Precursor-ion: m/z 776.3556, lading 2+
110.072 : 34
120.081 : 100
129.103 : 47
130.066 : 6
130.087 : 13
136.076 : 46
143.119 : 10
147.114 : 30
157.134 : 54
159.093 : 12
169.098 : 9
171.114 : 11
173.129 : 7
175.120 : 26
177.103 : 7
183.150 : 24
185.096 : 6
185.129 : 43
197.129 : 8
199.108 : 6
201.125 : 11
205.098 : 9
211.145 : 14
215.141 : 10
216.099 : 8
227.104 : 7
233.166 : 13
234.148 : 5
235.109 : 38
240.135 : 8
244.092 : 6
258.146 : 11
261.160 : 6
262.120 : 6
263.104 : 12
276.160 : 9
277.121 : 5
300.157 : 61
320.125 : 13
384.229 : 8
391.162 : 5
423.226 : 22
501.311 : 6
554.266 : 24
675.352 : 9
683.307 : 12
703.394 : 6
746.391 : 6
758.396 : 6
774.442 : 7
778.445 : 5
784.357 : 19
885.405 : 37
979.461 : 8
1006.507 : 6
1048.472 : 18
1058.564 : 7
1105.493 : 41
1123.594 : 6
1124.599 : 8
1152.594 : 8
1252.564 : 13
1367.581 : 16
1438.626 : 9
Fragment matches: no assignments
Top candidate: unknown

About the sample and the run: Protein digestion was performed with trypsin. Fragmentation type: HCD.